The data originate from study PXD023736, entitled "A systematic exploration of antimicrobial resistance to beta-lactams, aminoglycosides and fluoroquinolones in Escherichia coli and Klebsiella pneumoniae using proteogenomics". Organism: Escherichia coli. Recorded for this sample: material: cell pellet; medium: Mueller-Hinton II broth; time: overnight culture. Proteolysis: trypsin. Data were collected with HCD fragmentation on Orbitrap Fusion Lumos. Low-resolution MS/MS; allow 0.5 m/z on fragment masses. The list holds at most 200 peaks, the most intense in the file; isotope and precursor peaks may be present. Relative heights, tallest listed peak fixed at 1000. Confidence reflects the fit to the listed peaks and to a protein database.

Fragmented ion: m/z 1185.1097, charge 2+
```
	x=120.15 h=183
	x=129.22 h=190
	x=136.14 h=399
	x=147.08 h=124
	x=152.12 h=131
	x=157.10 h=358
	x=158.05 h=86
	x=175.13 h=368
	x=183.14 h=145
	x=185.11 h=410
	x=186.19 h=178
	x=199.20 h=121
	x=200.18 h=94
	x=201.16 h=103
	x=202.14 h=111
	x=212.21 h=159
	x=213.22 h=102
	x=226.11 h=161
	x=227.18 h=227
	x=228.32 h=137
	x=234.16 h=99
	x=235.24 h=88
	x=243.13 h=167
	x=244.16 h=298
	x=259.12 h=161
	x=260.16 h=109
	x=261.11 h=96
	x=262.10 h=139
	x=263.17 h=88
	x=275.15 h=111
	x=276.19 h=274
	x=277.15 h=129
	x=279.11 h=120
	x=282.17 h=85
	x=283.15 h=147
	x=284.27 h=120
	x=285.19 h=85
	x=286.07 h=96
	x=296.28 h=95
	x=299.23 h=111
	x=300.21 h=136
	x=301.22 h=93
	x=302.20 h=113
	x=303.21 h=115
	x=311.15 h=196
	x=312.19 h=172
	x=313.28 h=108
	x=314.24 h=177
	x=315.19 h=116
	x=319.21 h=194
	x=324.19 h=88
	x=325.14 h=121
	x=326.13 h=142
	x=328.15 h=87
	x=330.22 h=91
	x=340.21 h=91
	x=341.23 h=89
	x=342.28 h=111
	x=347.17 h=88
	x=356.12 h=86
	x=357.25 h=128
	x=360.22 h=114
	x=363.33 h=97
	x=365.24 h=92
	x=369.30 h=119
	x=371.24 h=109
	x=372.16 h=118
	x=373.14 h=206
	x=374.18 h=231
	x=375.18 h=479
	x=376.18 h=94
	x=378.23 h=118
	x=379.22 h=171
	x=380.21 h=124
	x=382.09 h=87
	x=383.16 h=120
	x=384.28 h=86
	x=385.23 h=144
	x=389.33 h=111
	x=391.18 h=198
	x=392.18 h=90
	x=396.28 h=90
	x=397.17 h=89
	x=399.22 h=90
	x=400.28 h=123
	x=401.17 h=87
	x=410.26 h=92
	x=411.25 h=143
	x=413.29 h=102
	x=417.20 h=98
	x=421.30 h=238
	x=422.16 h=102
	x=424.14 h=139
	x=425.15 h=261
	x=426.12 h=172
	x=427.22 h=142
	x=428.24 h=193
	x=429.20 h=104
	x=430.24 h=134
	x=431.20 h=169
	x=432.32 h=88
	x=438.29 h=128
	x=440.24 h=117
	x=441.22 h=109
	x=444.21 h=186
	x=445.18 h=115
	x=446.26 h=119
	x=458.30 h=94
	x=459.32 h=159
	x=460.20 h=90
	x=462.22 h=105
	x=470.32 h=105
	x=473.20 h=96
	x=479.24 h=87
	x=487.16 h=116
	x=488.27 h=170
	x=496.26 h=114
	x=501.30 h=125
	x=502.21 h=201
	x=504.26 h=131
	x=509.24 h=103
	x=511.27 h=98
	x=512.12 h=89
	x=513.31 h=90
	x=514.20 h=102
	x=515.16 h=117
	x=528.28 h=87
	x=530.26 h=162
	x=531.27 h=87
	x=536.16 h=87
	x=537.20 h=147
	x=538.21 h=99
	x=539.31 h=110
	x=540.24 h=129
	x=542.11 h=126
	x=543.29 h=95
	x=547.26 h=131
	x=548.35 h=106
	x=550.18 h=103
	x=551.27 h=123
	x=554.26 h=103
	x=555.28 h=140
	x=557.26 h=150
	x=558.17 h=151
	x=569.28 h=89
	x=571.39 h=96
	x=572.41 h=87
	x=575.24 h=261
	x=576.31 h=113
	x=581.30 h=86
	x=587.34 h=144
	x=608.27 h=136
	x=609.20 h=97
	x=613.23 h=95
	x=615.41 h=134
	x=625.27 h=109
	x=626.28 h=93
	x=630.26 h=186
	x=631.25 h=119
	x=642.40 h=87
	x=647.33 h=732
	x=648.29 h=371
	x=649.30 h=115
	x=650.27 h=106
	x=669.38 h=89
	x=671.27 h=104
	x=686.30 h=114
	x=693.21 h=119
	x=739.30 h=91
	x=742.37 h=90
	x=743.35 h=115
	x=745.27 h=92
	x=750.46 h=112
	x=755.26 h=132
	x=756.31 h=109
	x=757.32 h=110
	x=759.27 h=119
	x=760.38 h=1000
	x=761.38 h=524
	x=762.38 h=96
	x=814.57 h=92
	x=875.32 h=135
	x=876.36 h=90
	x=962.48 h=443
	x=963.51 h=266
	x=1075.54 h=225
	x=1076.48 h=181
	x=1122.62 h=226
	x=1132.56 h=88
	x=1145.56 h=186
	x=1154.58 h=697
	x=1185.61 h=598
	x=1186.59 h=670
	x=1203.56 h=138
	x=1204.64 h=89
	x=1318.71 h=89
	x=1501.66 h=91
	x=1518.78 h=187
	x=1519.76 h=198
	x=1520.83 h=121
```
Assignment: AIENFYISNNKISDIPEFVR
Match confidence: secure, 99%
Runners-up: none in contention
Modifications: none
Calculated monoisotopic mass: 2368.2063 Da
Share of listed intensity explained: 26%
Bonds covered: 13 of 19
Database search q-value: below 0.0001
Fragment assignments:
y_6: 760.38
y_5: 647.33
y_6 13C: 761.38
y_8: 962.48
b_2: 185.11
imm Y: 136.14
y_5 13C: 648.29
y_1: 175.13
a_2 or y_1-H2O: 157.10
y_8 13C: 963.51
b_5: 575.24
y_3: 421.30
y_9: 1075.54
y_13 13C: 1519.76
b_4: 428.24
y_13: 1518.78
y_5-NH3: 630.26
imm F: 120.15
y_9 13C: 1076.48
b_3: 314.24
b_5-H2O: 557.26
b_4-NH3: 411.25
y_10: 1203.56
a_5: 547.26
y_6-NH3: 743.35
b_5 13C: 576.31
y_4: 550.18
a_3: 286.07
y_6-H2O: 742.37
y_10 13C: 1204.64